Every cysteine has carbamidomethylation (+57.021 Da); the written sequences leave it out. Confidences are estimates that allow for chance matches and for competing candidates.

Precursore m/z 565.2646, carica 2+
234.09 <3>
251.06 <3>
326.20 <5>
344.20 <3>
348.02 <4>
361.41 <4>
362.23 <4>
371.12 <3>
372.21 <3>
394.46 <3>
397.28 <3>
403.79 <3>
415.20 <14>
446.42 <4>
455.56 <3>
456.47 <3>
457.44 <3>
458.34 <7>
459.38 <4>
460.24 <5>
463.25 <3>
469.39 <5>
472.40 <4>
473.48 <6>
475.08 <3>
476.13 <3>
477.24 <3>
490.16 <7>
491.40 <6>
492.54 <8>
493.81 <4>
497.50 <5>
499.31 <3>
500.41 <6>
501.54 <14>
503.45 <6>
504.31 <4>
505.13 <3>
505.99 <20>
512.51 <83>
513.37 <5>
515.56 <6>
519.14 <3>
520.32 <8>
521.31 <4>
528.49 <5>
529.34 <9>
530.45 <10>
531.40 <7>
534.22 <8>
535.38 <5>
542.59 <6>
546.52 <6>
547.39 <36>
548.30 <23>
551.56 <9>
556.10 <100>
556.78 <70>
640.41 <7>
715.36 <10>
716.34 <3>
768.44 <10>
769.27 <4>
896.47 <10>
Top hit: REEPQQQNT
Probability: 98%
Mods: none
Calculated monoisotopic mass: 1128.5160 Da
Precursor mass error: -1.2 ppm
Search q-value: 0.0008
Measured neutral mass: 1128.515 Da
Termini: one end was not made by the enzyme
Residues the ladder does not order: R1-E3, P4-Q5
Peak labels:
ion	m/z
prec-H2O++	556.10
b8++	505.99
b3	415.20
b7	896.47
b6	768.44
y6	715.36
b5	640.41
y3	362.23
b6 isotope	769.27
y2	234.09
b3-H2O	397.28
y6 isotope	716.34
y3-H2O	344.20

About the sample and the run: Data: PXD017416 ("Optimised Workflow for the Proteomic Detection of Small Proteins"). Material from Bacillus subtilis subsp. subtilis str. 168 was analysed. The sample: strain: 168 trp+; material: cells (intracellular proteins); extract: Lys-C digest; method: LTQ Orbitrap Elite, CID. Fragmentation = CID. Fragments were measured at unit resolution, so match them within 0.5 m/z.